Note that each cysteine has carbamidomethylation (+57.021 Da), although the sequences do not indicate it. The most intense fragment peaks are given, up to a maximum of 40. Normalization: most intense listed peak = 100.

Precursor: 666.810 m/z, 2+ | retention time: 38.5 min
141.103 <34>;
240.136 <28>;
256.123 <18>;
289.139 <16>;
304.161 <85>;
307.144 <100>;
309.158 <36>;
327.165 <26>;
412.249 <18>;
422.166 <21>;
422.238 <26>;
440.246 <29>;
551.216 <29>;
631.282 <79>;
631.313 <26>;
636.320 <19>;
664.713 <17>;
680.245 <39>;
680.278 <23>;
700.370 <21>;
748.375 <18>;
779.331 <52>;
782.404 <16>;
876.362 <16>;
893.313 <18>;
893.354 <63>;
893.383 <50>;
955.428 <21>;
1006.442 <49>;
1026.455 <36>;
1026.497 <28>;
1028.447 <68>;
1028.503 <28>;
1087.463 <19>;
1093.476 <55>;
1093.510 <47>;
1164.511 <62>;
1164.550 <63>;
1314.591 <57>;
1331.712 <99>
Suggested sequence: APASINVEEDCK
Confidence: almost certain
Alternatives: none found
Modified residues: only the fixed ones | Chemical formula: C54H89N15O22S | Bonds covered: 10 of 11 | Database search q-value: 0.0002 | Species: Fasciola hepatica | Observed mass: 1331.605 Da
Explained peaks:
mz,ion
141.103,a2
240.136,b3
307.144,y2
309.158,b4-H2O
327.165,b4
412.249,a5
422.166,y3
422.238,b5-H2O
440.246,b5
551.216,y4
631.282,y11++
636.320,b7-NH3
680.245,y5
779.331,y6
782.404,b8
893.354,y7
1006.442,y8
1026.455,b10
1093.476,y9
1164.511,y10

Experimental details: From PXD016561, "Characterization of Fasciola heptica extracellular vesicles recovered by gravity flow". Sample organism: Fasciola hepatica. Sample conditions: material: extracellular vesicles from excretory-secretory products; time: adult stage, 5 h culture; extract: gravity flow dialysis isolation. Digest: trypsin.